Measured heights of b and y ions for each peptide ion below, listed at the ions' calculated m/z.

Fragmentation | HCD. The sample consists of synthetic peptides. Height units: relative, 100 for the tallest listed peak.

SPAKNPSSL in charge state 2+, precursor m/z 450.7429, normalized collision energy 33
132.102=60.0 "y1"
185.092=62.0 "b2"
219.134=100.0 "y2"
256.129=18.0 "b3"
298.164=19.0 "b6(2+)"
306.166=6.0 "y3"
341.680=22.0 "b7(2+)"
384.224=31.0 "b4"
403.219=52.0 "y4"
407.227=87.0 "y8(2+)"
498.267=68.0 "b5"
517.262=16.0 "y5"
595.320=17.0 "b6"
645.357=32.0 "y6"
682.352=28.0 "b7"
716.394=82.0 "y7"
769.384=13.0 "b8"
813.446=9.0 "y8"

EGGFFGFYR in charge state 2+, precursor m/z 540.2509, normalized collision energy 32
175.119=10.0 "y1"
187.071=3.0 "b2"
244.093=6.0 "b3"
338.182=13.0 "y2"
391.161=1.0 "b4"
485.251=11.0 "y3"
542.272=100.0 "y4"
689.341=65.0 "y5"
836.409=6.0 "y6"
893.430=8.0 "y7"
950.452=5.0 "y8"

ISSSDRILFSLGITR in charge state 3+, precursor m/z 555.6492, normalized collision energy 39
175.119=17.0 "y1"
201.123=10.0 "b2"
276.167=4.0 "y2"
389.251=3.0 "y3"
446.272=25.0 "y4"
559.356=9.0 "y5"
588.367=21.0 "y10(2+)"
645.880=3.0 "y11(2+)"
646.388=19.0 "y6"
689.396=7.0 "y12(2+)"
732.912=48.0 "y13(2+)"
759.400=8.0 "b7"
776.428=100.0 "y14(2+)"
793.457=19.0 "y7"
872.484=4.0 "b8"
906.541=13.0 "y8"
1019.625=10.0 "y9"
1106.584=3.0 "b10"
1276.690=1.0 "b12"

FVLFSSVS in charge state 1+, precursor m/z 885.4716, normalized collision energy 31
205.118=9.0 "y2"
247.144=100.0 "b2"
360.228=83.0 "b3"
507.297=15.0 "b4"
594.329=4.0 "b5"
681.361=4.0 "b6"

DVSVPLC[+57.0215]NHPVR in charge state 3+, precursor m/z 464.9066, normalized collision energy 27
175.119=4.0 "y1"
215.103=12.0 "b2"
302.135=5.0 "b3"
371.240=8.0 "y3"
391.690=3.0 "y6(2+)"
448.232=5.0 "y7(2+)"
496.758=100.0 "y8(2+)"
508.299=3.0 "y4"
546.293=5.0 "y9(2+)"
589.809=11.0 "y10(2+)"
622.342=3.0 "y5"
782.373=9.0 "y6"
895.457=3.0 "y7"
992.509=13.0 "y8"

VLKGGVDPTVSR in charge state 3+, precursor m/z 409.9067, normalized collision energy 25
175.119=6.0 "y1"
181.113=2.0 "y3(2+)"
213.160=15.0 "b2"
262.151=21.0 "y2"
280.164=100.0 "y5(2+)"
335.200=19.0 "b7(2+)"
337.677=7.0 "y6(2+)"
341.255=2.0 "b3"
361.219=54.0 "y3"
383.727=3.0 "b8(2+)"
398.276=3.0 "b4"
434.250=2.0 "b9(2+)"
455.298=7.0 "b5"
462.267=58.0 "y4"
508.280=37.0 "y10(2+)"
554.366=13.0 "b6"
559.320=77.0 "y5"
564.822=24.0 "y11(2+)"
669.393=51.0 "b7"
674.347=5.0 "y6"
867.493=2.0 "b9"
887.458=12.0 "y9"

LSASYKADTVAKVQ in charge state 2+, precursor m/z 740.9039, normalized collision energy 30
147.076=37.0 "y1"
201.123=14.0 "b2"
246.145=59.0 "y2"
272.160=4.0 "b3"
359.193=8.0 "b4"
374.240=39.0 "y3"
445.277=25.0 "y4"
469.235=3.0 "b9(2+)"
480.280=9.0 "y9(2+)"
522.256=8.0 "b5"
544.345=4.0 "y5"
554.288=3.0 "b11(2+)"
561.811=9.0 "y10(2+)"
605.327=10.0 "y11(2+)"
618.335=13.0 "b12(2+)"
640.846=16.0 "y12(2+)"
645.393=11.0 "y6"
650.351=11.0 "b6"
667.869=100.0 "b13(2+)"
684.362=17.0 "y13(2+)"
721.388=14.0 "b7"
760.420=13.0 "y7"
831.457=28.0 "y8"
836.415=24.0 "b8"
937.463=14.0 "b9"
959.552=21.0 "y9"
1036.531=35.0 "b10"
1107.568=61.0 "b11"
1122.615=9.0 "y10"
1209.647=6.0 "y11"
1235.663=22.0 "b12"
1280.684=4.0 "y12"
1334.731=6.0 "b13"
1367.717=2.0 "y13"